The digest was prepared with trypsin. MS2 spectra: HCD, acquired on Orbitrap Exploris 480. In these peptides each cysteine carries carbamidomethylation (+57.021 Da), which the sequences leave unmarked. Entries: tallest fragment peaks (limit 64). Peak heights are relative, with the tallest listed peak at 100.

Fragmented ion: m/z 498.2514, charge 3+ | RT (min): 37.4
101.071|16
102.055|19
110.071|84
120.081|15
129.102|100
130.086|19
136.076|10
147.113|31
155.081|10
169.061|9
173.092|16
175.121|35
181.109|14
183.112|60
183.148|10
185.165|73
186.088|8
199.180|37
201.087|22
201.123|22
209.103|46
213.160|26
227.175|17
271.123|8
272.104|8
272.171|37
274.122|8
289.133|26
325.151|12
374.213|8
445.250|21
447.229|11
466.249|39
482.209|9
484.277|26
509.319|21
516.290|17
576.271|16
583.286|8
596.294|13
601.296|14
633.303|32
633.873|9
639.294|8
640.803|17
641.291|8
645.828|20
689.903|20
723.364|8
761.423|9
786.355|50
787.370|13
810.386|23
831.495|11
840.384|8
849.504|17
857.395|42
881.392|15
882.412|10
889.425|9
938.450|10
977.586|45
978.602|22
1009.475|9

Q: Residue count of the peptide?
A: The peptide is 13 residues long.

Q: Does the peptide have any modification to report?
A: Yes, as follows: oxidation on M7.

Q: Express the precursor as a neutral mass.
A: Neutral mass = 3 × (m/z − 1.00728) = 1491.732 Da.

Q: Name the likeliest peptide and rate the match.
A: VLDHEVM[Oxidation]HAAAQR 0.98

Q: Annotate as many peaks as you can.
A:
immonium H: 110.07
a2: 185.17
y1: 175.12
b2: 213.16
y4: 445.25
immonium E: 102.06
y11^2+: 640.80
y5: 516.29
b5-H2O: 576.27
immonium Q: 101.07
b4-H2O: 447.23
y8-NH3: 882.41
b7: 840.38
y10^2+: 583.29
y3: 374.21

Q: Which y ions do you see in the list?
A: y1, y3, y4, y5, y10 and y11.

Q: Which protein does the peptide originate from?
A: tRNA pseudouridine synthase A (truA, B5ZN21, Rhizobium leguminosarum), residues 137 to 149 (other genes whose proteins hold it: 1).